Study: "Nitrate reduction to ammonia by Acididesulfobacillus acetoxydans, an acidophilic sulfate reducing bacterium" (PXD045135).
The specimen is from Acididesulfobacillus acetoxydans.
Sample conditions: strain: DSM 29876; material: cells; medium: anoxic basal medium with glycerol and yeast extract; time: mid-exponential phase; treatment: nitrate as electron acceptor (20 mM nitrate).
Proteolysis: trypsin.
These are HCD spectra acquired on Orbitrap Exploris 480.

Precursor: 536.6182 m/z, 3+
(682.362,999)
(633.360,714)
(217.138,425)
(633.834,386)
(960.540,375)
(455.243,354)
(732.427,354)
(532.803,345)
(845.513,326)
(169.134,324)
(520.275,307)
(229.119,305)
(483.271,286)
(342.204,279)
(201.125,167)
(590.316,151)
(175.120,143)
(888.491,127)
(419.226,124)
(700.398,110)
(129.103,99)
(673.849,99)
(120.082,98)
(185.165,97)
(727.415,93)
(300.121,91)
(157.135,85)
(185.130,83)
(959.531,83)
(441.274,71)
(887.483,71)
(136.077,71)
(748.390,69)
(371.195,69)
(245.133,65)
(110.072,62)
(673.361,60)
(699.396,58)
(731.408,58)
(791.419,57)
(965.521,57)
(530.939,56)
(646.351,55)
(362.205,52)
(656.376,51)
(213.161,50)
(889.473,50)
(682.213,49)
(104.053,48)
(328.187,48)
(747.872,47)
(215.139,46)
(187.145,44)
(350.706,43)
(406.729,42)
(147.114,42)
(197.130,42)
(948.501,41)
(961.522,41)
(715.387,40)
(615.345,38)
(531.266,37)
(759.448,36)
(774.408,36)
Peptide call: IMPSDVPHSLEARR (very strong, 99%)
PTMs: none; Elemental formula: C68H114N22O21S; Calculated monoisotopic mass: 1606.8250 Da; Explained intensity: 40%; Species: Acididesulfobacillus acetoxydans; Peptide ends: one end was not made by the enzyme
Marked peaks: imm(M) at 104.05, imm(H) at 110.07, y1 at 175.12, a2 at 217.14, b2 at 245.13, internal PSD at 300.12, y12+++ at 455.24, y8++ at 483.27, precursor-NH3+++ at 530.94, y9++ at 532.80, y10++ at 590.32, y11++ at 633.83, y12-H2O++ at 673.36, y12-NH3++ at 673.85, y12++ at 682.36, y13++ at 747.87, y8-NH3 at 948.50, y8 at 965.52